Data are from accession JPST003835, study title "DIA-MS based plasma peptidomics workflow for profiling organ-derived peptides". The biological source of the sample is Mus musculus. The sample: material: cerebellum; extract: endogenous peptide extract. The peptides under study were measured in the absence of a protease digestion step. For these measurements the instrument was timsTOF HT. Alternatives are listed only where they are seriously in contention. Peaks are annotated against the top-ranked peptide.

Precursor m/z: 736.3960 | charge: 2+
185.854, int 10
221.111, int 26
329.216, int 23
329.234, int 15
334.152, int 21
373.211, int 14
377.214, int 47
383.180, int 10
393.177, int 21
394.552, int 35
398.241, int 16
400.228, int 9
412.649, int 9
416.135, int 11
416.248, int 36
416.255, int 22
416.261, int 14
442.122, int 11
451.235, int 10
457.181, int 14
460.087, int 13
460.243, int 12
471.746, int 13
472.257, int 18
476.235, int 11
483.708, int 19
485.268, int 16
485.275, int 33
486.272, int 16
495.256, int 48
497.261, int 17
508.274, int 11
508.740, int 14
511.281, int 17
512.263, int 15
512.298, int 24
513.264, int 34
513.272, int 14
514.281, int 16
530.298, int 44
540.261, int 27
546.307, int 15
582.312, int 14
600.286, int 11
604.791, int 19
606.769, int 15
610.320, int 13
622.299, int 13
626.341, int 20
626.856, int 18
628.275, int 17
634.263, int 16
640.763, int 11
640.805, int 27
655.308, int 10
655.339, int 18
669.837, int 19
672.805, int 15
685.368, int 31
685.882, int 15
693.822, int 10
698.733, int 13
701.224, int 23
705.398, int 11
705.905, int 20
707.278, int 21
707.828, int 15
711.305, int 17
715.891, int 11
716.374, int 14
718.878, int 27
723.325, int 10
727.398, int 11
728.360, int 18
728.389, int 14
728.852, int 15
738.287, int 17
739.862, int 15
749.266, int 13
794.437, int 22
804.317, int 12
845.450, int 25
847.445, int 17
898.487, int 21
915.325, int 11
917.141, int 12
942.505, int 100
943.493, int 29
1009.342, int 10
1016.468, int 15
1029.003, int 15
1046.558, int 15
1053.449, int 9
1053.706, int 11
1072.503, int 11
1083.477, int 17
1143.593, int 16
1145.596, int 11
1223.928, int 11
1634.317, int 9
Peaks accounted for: 942.51 y9; 377.21 y3; 530.30 b5; 416.25 b4; 513.26 b5-NH3; 221.11 y2; 845.45 y8; 329.22 b3; 626.34 b12++; 398.24 b4-H2O; 1143.59 y11; 471.75 y9++; 610.32 b6-NH3; 727.40 p-H2O++
Peptide: KSISNPPGSNLRTT
Estimated probability: 90%
PTMs: none
Formula: C61H106N20O22
Calculated mass: 1470.7791 Da
Mass error: -1.1 ppm
Share of listed intensity explained: 23%
Measured neutral mass: 1470.777 Da
Residues whose order the peaks leave open: K1-I3, P7-L11